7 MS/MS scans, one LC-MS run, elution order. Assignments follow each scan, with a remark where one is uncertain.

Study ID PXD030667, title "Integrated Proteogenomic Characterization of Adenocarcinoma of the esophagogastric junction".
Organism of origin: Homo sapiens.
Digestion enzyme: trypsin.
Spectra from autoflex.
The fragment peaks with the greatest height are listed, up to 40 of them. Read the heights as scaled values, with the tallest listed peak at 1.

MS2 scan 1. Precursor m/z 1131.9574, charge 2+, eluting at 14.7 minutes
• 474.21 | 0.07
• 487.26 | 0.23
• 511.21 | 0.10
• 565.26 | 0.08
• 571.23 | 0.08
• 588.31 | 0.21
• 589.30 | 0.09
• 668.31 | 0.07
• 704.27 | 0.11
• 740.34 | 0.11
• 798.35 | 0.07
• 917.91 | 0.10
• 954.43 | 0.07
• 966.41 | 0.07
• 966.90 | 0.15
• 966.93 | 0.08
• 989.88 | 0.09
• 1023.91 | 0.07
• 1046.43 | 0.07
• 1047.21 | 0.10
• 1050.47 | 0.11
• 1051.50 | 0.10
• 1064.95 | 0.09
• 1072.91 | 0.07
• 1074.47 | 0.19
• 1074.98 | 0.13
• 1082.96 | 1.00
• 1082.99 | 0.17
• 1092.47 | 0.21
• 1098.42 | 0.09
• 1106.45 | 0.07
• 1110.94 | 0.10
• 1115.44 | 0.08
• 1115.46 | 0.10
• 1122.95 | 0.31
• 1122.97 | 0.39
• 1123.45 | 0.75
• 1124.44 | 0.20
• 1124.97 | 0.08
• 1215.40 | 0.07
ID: ESDKEDGRES[Phospho]PSYDTPSQR (probable); ESDKEDGRESPS[Phospho]YDTPSQR (outside chance)
Assigned peaks for the leading candidate:
• 474.21 | 0.07 "unassigned"
• 487.26 | 0.23 "y4"
• 511.21 | 0.10 "unassigned"
• 565.26 | 0.08 "unassigned"
• 571.23 | 0.08 "b5-H2O"
• 588.31 | 0.21 "y5"
• 589.30 | 0.09 "unassigned"
• 668.31 | 0.07 "unassigned"
• 704.27 | 0.11 "b6"
• 740.34 | 0.11 "unassigned"
• 798.35 | 0.07 "unassigned"
• 917.91 | 0.10 "unassigned"
• 954.43 | 0.07 "unassigned"
• 966.41 | 0.07 "y16++"
• 966.90 | 0.15 "unassigned"
• 966.93 | 0.08 "unassigned"
• 989.88 | 0.09 "unassigned"
• 1023.91 | 0.07 "y17++"
• 1046.43 | 0.07 "b9"
• 1047.21 | 0.10 "unassigned"
• 1050.47 | 0.11 "y9"
• 1051.50 | 0.10 "unassigned"
• 1064.95 | 0.09 "unassigned"
• 1072.91 | 0.07 "unassigned"
• 1074.47 | 0.19 "unassigned"
• 1074.98 | 0.13 "unassigned"
• 1082.96 | 1.00 "precursor-H3PO4++"
• 1082.99 | 0.17 "unassigned"
• 1092.47 | 0.21 "unassigned"
• 1098.42 | 0.09 "unassigned"
• 1106.45 | 0.07 "unassigned"
• 1110.94 | 0.10 "unassigned"
• 1115.44 | 0.08 "unassigned"
• 1115.46 | 0.10 "b10-H3PO4"
• 1122.95 | 0.31 "precursor-H2O++"
• 1122.97 | 0.39 "unassigned"
• 1123.45 | 0.75 "precursor-NH3++"
• 1124.44 | 0.20 "unassigned"
• 1124.97 | 0.08 "unassigned"
• 1215.40 | 0.07 "unassigned"

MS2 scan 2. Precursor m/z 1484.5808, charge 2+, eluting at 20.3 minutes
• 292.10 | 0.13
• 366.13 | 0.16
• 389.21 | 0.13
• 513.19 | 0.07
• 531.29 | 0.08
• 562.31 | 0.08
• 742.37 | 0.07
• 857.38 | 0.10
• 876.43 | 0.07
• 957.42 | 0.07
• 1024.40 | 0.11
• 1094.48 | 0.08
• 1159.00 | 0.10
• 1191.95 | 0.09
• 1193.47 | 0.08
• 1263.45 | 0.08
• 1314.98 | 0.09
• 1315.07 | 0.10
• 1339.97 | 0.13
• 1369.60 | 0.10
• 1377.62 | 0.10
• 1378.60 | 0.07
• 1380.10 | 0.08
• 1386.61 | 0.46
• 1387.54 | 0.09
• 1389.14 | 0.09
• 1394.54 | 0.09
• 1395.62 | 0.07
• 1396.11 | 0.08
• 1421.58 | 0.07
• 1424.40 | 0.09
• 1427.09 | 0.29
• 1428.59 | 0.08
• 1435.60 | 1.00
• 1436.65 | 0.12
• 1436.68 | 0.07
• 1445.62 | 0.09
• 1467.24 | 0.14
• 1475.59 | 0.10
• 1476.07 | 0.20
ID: LVEDERS[Phospho]DREETESS[Phospho]EGEEAAAGGGAK (outside chance); LVEDERS[Phospho]DREETES[Phospho]SEGEEAAAGGGAK (outside chance); LVEDERSDREETES[Phospho]S[Phospho]EGEEAAAGGGAK (outside chance)
Assigned peaks for the leading candidate:
• 292.10 | 0.13 "unassigned"
• 366.13 | 0.16 "unassigned"
• 389.21 | 0.13 "y5"
• 513.19 | 0.07 "unassigned"
• 531.29 | 0.08 "y7"
• 562.31 | 0.08 "unassigned"
• 742.37 | 0.07 "b6"
• 857.38 | 0.10 "unassigned"
• 876.43 | 0.07 "unassigned"
• 957.42 | 0.07 "unassigned"
• 1024.40 | 0.11 "b8"
• 1094.48 | 0.08 "unassigned"
• 1159.00 | 0.10 "unassigned"
• 1191.95 | 0.09 "y22++"
• 1193.47 | 0.08 "unassigned"
• 1263.45 | 0.08 "unassigned"
• 1314.98 | 0.09 "unassigned"
• 1315.07 | 0.10 "unassigned"
• 1339.97 | 0.13 "unassigned"
• 1369.60 | 0.10 "unassigned"
• 1377.62 | 0.10 "unassigned"
• 1378.60 | 0.07 "unassigned"
• 1380.10 | 0.08 "unassigned"
• 1386.61 | 0.46 "unassigned"
• 1387.54 | 0.09 "unassigned"
• 1389.14 | 0.09 "unassigned"
• 1394.54 | 0.09 "unassigned"
• 1395.62 | 0.07 "unassigned"
• 1396.11 | 0.08 "unassigned"
• 1421.58 | 0.07 "unassigned"
• 1424.40 | 0.09 "unassigned"
• 1427.09 | 0.29 "unassigned"
• 1428.59 | 0.08 "unassigned"
• 1435.60 | 1.00 "precursor-H3PO4++"
• 1436.65 | 0.12 "unassigned"
• 1436.68 | 0.07 "unassigned"
• 1445.62 | 0.09 "unassigned"
• 1467.24 | 0.14 "unassigned"
• 1475.59 | 0.10 "precursor-H2O++"
• 1476.07 | 0.20 "precursor-NH3++"

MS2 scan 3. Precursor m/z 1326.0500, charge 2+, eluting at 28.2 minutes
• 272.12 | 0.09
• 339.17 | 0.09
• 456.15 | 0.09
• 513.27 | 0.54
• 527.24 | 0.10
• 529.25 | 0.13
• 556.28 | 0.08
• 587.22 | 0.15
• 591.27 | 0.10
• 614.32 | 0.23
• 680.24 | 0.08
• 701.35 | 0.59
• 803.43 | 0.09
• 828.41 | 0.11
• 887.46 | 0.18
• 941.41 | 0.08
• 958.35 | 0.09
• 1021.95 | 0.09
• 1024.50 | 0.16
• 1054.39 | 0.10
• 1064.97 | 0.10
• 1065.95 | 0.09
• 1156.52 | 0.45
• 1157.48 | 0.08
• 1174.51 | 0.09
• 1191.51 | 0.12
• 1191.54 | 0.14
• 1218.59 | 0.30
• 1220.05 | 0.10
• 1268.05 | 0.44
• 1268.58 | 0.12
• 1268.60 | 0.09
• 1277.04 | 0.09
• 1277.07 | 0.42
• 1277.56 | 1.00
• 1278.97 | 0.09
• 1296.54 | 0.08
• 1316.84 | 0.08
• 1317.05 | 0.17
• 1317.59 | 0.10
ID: ATS[Phospho]PSSSVSGDFDDGHHSVSTPGPSR (favoured); AT[Phospho]SPSSSVSGDFDDGHHSVSTPGPSR (outside chance); ATSPS[Phospho]SSVSGDFDDGHHSVSTPGPSR (outside chance)
Assigned peaks for the leading candidate:
• 272.12 | 0.09 "unassigned"
• 339.17 | 0.09 "b4-H3PO4"
• 456.15 | 0.09 "unassigned"
• 513.27 | 0.54 "y5"
• 527.24 | 0.10 "unassigned"
• 529.25 | 0.13 "unassigned"
• 556.28 | 0.08 "unassigned"
• 587.22 | 0.15 "unassigned"
• 591.27 | 0.10 "unassigned"
• 614.32 | 0.23 "y6"
• 680.24 | 0.08 "b7-H2O"
• 701.35 | 0.59 "y7"
• 803.43 | 0.09 "unassigned"
• 828.41 | 0.11 "unassigned"
• 887.46 | 0.18 "y9"
• 941.41 | 0.08 "unassigned"
• 958.35 | 0.09 "unassigned"
• 1021.95 | 0.09 "unassigned"
• 1024.50 | 0.16 "y10"
• 1054.39 | 0.10 "unassigned"
• 1064.97 | 0.10 "unassigned"
• 1065.95 | 0.09 "unassigned"
• 1156.52 | 0.45 "y23++"
• 1157.48 | 0.08 "unassigned"
• 1174.51 | 0.09 "unassigned"
• 1191.51 | 0.12 "unassigned"
• 1191.54 | 0.14 "unassigned"
• 1218.59 | 0.30 "y12"
• 1220.05 | 0.10 "unassigned"
• 1268.05 | 0.44 "unassigned"
• 1268.58 | 0.12 "unassigned"
• 1268.60 | 0.09 "unassigned"
• 1277.04 | 0.09 "unassigned"
• 1277.07 | 0.42 "precursor-H3PO4++"
• 1277.56 | 1.00 "precursor-H3PO4++ iso1"
• 1278.97 | 0.09 "unassigned"
• 1296.54 | 0.08 "unassigned"
• 1316.84 | 0.08 "unassigned"
• 1317.05 | 0.17 "precursor-H2O++"
• 1317.59 | 0.10 "unassigned"

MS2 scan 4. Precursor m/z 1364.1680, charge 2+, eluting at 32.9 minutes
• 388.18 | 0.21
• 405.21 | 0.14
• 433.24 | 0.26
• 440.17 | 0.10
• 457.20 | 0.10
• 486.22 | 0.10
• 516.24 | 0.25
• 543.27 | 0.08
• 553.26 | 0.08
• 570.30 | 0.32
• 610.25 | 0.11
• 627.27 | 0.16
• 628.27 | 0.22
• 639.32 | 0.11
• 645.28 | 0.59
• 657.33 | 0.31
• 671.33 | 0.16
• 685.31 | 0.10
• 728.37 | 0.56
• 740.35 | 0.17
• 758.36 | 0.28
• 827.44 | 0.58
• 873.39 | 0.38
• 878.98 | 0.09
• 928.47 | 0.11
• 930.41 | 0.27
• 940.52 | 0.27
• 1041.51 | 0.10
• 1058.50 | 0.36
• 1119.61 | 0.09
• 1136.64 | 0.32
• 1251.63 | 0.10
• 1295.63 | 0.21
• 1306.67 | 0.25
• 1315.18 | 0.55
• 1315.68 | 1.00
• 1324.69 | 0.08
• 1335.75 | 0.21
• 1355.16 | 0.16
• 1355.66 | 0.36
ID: STAQQELDGKPAS[Phospho]PTPVIVASHTANK (favoured); STAQQELDGKPASPT[Phospho]PVIVASHTANK (outside chance)
Assigned peaks for the leading candidate:
• 388.18 | 0.21 "b4"
• 405.21 | 0.14 "unassigned"
• 433.24 | 0.26 "y4"
• 440.17 | 0.10 "unassigned"
• 457.20 | 0.10 "int(AQQE)"
• 486.22 | 0.10 "int(QELD)"
• 516.24 | 0.25 "b5"
• 543.27 | 0.08 "unassigned"
• 553.26 | 0.08 "unassigned"
• 570.30 | 0.32 "y5"
• 610.25 | 0.11 "unassigned"
• 627.27 | 0.16 "b6-H2O"
• 628.27 | 0.22 "unassigned"
• 639.32 | 0.11 "y6-H2O"
• 645.28 | 0.59 "b6"
• 657.33 | 0.31 "y6"
• 671.33 | 0.16 "unassigned"
• 685.31 | 0.10 "unassigned"
• 728.37 | 0.56 "y7"
• 740.35 | 0.17 "b7-H2O"
• 758.36 | 0.28 "b7"
• 827.44 | 0.58 "y8"
• 873.39 | 0.38 "b8"
• 878.98 | 0.09 "y18-H3PO4++"
• 928.47 | 0.11 "unassigned"
• 930.41 | 0.27 "b9"
• 940.52 | 0.27 "y9"
• 1041.51 | 0.10 "unassigned"
• 1058.50 | 0.36 "b10"
• 1119.61 | 0.09 "y11-NH3"
• 1136.64 | 0.32 "y11"
• 1251.63 | 0.10 "unassigned"
• 1295.63 | 0.21 "b13-H3PO4"
• 1306.67 | 0.25 "unassigned"
• 1315.18 | 0.55 "precursor-H3PO4++"
• 1315.68 | 1.00 "precursor-H3PO4++ iso1"
• 1324.69 | 0.08 "unassigned"
• 1335.75 | 0.21 "unassigned"
• 1355.16 | 0.16 "precursor-H2O++"
• 1355.66 | 0.36 "precursor-NH3++"

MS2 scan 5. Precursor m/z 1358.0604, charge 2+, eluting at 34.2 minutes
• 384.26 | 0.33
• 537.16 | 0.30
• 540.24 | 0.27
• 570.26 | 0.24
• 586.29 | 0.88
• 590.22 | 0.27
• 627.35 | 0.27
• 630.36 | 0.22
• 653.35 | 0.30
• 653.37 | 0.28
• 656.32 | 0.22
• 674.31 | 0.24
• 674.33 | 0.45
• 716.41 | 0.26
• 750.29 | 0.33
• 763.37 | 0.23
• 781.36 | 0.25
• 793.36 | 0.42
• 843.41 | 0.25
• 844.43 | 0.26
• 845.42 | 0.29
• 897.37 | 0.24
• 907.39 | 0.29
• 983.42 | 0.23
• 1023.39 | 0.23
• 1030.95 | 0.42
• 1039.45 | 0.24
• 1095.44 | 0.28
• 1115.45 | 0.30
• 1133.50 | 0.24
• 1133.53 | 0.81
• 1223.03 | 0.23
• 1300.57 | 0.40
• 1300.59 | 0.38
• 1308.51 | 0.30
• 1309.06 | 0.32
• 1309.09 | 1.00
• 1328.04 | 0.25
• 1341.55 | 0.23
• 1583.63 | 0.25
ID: ATGSAGLLGDPEC[Carbamidomethyl]EGS[Phospho]PPEHSPEQGR (uncertain)
Assigned peaks:
• 384.26 | 0.33 "unassigned"
• 537.16 | 0.30 "unassigned"
• 540.24 | 0.27 "unassigned"
• 570.26 | 0.24 "unassigned"
• 586.29 | 0.88 "y5"
• 590.22 | 0.27 "unassigned"
• 627.35 | 0.27 "unassigned"
• 630.36 | 0.22 "unassigned"
• 653.35 | 0.30 "unassigned"
• 653.37 | 0.28 "b8-H2O"
• 656.32 | 0.22 "unassigned"
• 674.31 | 0.24 "unassigned"
• 674.33 | 0.45 "unassigned"
• 716.41 | 0.26 "unassigned"
• 750.29 | 0.33 "unassigned"
• 763.37 | 0.23 "unassigned"
• 781.36 | 0.25 "unassigned"
• 793.36 | 0.42 "y7-NH3"
• 843.41 | 0.25 "b10"
• 844.43 | 0.26 "unassigned"
• 845.42 | 0.29 "unassigned"
• 897.37 | 0.24 "unassigned"
• 907.39 | 0.29 "unassigned"
• 983.42 | 0.23 "unassigned"
• 1023.39 | 0.23 "unassigned"
• 1030.95 | 0.42 "unassigned"
• 1039.45 | 0.24 "unassigned"
• 1095.44 | 0.28 "unassigned"
• 1115.45 | 0.30 "unassigned"
• 1133.50 | 0.24 "unassigned"
• 1133.53 | 0.81 "y10"
• 1223.03 | 0.23 "y24-H3PO4++"
• 1300.57 | 0.40 "unassigned"
• 1300.59 | 0.38 "unassigned"
• 1308.51 | 0.30 "unassigned"
• 1309.06 | 0.32 "unassigned"
• 1309.09 | 1.00 "precursor-H3PO4++"
• 1328.04 | 0.25 "unassigned"
• 1341.55 | 0.23 "unassigned"
• 1583.63 | 0.25 "unassigned"

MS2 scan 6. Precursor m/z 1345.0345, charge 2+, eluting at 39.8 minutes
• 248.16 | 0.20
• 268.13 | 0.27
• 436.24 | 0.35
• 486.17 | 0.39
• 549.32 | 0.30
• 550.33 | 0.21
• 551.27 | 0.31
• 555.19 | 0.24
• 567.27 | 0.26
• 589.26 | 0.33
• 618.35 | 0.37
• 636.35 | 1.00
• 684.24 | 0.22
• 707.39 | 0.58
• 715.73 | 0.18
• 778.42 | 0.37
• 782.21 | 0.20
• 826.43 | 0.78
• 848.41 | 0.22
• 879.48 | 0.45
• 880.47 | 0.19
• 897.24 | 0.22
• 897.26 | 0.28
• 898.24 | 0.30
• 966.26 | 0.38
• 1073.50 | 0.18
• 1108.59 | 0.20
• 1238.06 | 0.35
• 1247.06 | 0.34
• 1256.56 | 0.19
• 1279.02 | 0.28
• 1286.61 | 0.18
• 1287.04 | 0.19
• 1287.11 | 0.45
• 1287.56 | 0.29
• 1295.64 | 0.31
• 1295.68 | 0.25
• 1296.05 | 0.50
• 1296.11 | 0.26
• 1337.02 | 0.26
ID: C[Carbamidomethyl]STHS[Phospho]EDS[Phospho]TGTATSLDTAASLTSTK (uncertain); C[Carbamidomethyl]STHS[Phospho]EDSTGT[Phospho]ATSLDTAASLTSTK (outside chance); C[Carbamidomethyl]STHS[Phospho]EDST[Phospho]GTATSLDTAASLTSTK (outside chance); C[Carbamidomethyl]S[Phospho]THSEDS[Phospho]TGTATSLDTAASLTSTK (outside chance)
Assigned peaks for the leading candidate:
• 248.16 | 0.20 "y2"
• 268.13 | 0.27 "unassigned"
• 436.24 | 0.35 "y4"
• 486.17 | 0.39 "b4"
• 549.32 | 0.30 "y5"
• 550.33 | 0.21 "unassigned"
• 551.27 | 0.31 "unassigned"
• 555.19 | 0.24 "b5-H3PO4"
• 567.27 | 0.26 "unassigned"
• 589.26 | 0.33 "unassigned"
• 618.35 | 0.37 "y6-H2O"
• 636.35 | 1.00 "y6"
• 684.24 | 0.22 "b6-H3PO4"
• 707.39 | 0.58 "y7"
• 715.73 | 0.18 "unassigned"
• 778.42 | 0.37 "y8"
• 782.21 | 0.20 "b6"
• 826.43 | 0.78 "unassigned"
• 848.41 | 0.22 "unassigned"
• 879.48 | 0.45 "y9"
• 880.47 | 0.19 "unassigned"
• 897.24 | 0.22 "b7"
• 897.26 | 0.28 "unassigned"
• 898.24 | 0.30 "unassigned"
• 966.26 | 0.38 "b8-H3PO4"
• 1073.50 | 0.18 "unassigned"
• 1108.59 | 0.20 "unassigned"
• 1238.06 | 0.35 "unassigned"
• 1247.06 | 0.34 "unassigned"
• 1256.56 | 0.19 "unassigned"
• 1279.02 | 0.28 "unassigned"
• 1286.61 | 0.18 "unassigned"
• 1287.04 | 0.19 "unassigned"
• 1287.11 | 0.45 "unassigned"
• 1287.56 | 0.29 "unassigned"
• 1295.64 | 0.31 "unassigned"
• 1295.68 | 0.25 "y13"
• 1296.05 | 0.50 "precursor-H3PO4++"
• 1296.11 | 0.26 "unassigned"
• 1337.02 | 0.26 "unassigned"

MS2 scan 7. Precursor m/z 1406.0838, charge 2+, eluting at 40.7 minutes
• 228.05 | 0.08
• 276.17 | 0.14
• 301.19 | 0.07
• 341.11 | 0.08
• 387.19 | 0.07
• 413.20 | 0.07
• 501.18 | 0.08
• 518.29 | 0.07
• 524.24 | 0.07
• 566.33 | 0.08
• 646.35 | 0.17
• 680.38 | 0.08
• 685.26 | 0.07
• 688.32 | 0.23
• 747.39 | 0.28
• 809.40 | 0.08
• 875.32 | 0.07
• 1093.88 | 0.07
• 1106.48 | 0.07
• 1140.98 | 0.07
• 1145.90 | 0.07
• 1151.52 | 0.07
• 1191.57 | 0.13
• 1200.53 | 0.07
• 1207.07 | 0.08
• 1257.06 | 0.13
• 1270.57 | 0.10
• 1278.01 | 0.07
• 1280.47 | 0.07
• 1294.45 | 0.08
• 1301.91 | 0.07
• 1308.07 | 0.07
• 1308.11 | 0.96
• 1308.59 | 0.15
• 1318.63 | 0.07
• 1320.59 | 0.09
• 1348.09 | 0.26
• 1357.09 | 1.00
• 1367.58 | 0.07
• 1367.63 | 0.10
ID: SDISERPS[Phospho]VDDIESETGS[Phospho]TGALETR (outside chance); SDISERPS[Phospho]VDDIES[Phospho]ETGSTGALETR (outside chance); SDISERPS[Phospho]VDDIESET[Phospho]GSTGALETR (outside chance); SDISERPSVDDIES[Phospho]ETGS[Phospho]TGALETR (outside chance)
Assigned peaks for the leading candidate:
• 228.05 | 0.08 "unassigned"
• 276.17 | 0.14 "y2"
• 301.19 | 0.07 "unassigned"
• 341.11 | 0.08 "unassigned"
• 387.19 | 0.07 "y3-H2O"
• 413.20 | 0.07 "unassigned"
• 501.18 | 0.08 "unassigned"
• 518.29 | 0.07 "y4"
• 524.24 | 0.07 "unassigned"
• 566.33 | 0.08 "unassigned"
• 646.35 | 0.17 "y6"
• 680.38 | 0.08 "unassigned"
• 685.26 | 0.07 "unassigned"
• 688.32 | 0.23 "b6"
• 747.39 | 0.28 "y7"
• 809.40 | 0.08 "unassigned"
• 875.32 | 0.07 "unassigned"
• 1093.88 | 0.07 "unassigned"
• 1106.48 | 0.07 "unassigned"
• 1140.98 | 0.07 "unassigned"
• 1145.90 | 0.07 "unassigned"
• 1151.52 | 0.07 "unassigned"
• 1191.57 | 0.13 "unassigned"
• 1200.53 | 0.07 "unassigned"
• 1207.07 | 0.08 "unassigned"
• 1257.06 | 0.13 "unassigned"
• 1270.57 | 0.10 "unassigned"
• 1278.01 | 0.07 "unassigned"
• 1280.47 | 0.07 "unassigned"
• 1294.45 | 0.08 "unassigned"
• 1301.91 | 0.07 "unassigned"
• 1308.07 | 0.07 "unassigned"
• 1308.11 | 0.96 "unassigned"
• 1308.59 | 0.15 "unassigned"
• 1318.63 | 0.07 "unassigned"
• 1320.59 | 0.09 "unassigned"
• 1348.09 | 0.26 "unassigned"
• 1357.09 | 1.00 "precursor-H3PO4++"
• 1367.58 | 0.07 "unassigned"
• 1367.63 | 0.10 "unassigned"